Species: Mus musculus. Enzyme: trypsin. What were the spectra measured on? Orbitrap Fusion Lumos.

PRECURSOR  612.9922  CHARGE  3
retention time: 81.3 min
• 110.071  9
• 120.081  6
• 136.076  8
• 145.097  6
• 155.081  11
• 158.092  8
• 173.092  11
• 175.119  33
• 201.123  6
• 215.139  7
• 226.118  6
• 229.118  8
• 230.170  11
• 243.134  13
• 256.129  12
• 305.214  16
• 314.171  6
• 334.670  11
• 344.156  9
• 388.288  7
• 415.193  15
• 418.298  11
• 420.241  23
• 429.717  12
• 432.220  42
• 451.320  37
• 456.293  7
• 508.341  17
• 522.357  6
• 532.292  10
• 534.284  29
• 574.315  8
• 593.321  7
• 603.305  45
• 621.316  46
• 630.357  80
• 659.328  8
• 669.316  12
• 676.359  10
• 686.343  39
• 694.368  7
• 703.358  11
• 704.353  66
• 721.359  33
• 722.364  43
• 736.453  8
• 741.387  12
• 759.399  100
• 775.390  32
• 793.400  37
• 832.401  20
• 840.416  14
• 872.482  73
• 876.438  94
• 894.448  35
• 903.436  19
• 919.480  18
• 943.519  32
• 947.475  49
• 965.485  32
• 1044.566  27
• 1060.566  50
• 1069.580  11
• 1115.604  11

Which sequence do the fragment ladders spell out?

A precursor at m/z 612.9922 with charge 3+ means a neutral mass of 1835.955 Da.

We read the y series from the C-terminus, starting from water plus a proton (19.018):
y1 175.119: +156.101 = R
y ion 432.220: +257.101 = a gap that fits A + W, or C(+57.02) + P, or E + Q (order open)
y ion 630.357: +198.137 = tentatively V + V
y ion 759.399: +129.042 = E
y ion 872.482: +113.083 = L/I
y ion 943.519: +71.037 = A
y ion 1044.566: +101.047 = T
y ion 1115.604: +71.038 = A
How far from the last y ion to MH+? 721.36 = an unread stretch

b series | from N-terminus | start H+ (1.007):
b1 420.241: +419.234 = D with the terminal +304.21
b2 534.284: +114.043 = N
b3 621.316: +87.032 = S
b4 722.364: +101.048 = T
b5 793.400: +71.036 = A
b6 894.448: +101.048 = T
b7 965.485: +71.037 = A

So far the sequence reads (+304.21)-DNSTATALE[198.137][257.101]R, with masses in place of the unread parts. I and L are not distinguished.

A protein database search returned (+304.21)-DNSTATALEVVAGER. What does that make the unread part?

VV weighs 198.137, for the gap of 198.137.
AGE weighs 257.101, for the gap of 257.101.
Calculated mass 1835.955 Da; observed 1835.955 Da.

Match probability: 99%
Peaks accounted for: y1 (175.119), y4 (432.220), y6 (630.357), y7 (759.399), y8 (872.482), y9 (943.519), y10 (1044.566), y11 (1115.604), b1 (420.241), b2 (534.284), b3 (621.316), b4 (722.364), b5 (793.400), b6 (894.448), b7 (965.485), y1-NH3 (158.092), y3-NH3 (344.156), y4-NH3 (415.193), y7-H2O (741.387), b3-H2O (603.305), b4-H2O (704.353), b5-H2O (775.390), b6-H2O (876.438), b7-H2O (947.475), b8-H2O (1060.566), a3 (593.321), a4 (694.368), internal TA-CO (145.097), internal TA-H2O (155.081), internal TA (173.092), internal EV-CO (201.123), internal LE-CO (215.139), internal EV (229.118), internal LE (243.134), internal ALE (314.171), tag ion (305.214)